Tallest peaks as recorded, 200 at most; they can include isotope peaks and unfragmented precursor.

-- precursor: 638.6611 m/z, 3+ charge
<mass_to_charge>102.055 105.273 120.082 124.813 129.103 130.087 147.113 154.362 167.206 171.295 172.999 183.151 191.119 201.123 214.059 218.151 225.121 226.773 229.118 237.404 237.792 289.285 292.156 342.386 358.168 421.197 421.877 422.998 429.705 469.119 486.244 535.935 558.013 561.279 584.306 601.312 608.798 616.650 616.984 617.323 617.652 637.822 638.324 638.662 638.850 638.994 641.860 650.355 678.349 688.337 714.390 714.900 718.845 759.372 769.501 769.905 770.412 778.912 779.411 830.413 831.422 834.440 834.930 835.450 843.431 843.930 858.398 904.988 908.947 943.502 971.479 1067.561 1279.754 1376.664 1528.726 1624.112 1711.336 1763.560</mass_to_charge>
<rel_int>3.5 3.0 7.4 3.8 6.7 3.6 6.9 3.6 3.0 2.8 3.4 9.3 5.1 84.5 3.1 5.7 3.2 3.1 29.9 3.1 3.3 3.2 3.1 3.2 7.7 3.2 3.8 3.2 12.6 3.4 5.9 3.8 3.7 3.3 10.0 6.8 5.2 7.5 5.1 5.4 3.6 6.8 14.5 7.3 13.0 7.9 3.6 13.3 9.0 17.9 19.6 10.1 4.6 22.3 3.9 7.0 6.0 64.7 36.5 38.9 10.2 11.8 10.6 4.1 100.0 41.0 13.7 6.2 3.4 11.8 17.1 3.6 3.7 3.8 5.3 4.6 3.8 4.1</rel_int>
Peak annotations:
358.168 → y3
601.312 → y5
688.337 → y6
759.372 → y7
830.413 → y8
943.502 → y9
650.355 → y12^2+
714.390 → y13^2+
843.431 → y15^2+
229.118 → b2
858.398 → b7
429.705 → b7^2+
971.479 → b8
486.244 → b8^2+
778.912 → b14^2+
292.156 → y5-18^2+
834.440 → y15-18^2+
834.930 → y15-17^2+
769.905 → b14-18^2+
201.123 → a2
638.662 → parent^3+
102.055 → E immonium
638.994 → parent^3+ M+1
770.412 → b14-18^2+ M+1
779.411 → b14^2+ M+1
831.422 → y8 M+1
843.930 → y15^2+ M+1
Peptide matches:
1) DLEEQSRLIAASSRPNQ - 99%
Mods: none; Formula: C78H132N26O30; Calculated monoisotopic mass: 1912.9603 Da; Taxon: Homo sapiens

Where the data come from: The sample material stems from Homo sapiens. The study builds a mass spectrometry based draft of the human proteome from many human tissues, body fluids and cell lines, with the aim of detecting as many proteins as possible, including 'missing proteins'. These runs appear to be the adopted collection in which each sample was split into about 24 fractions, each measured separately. Tandem mass spectra were obtained by HCD.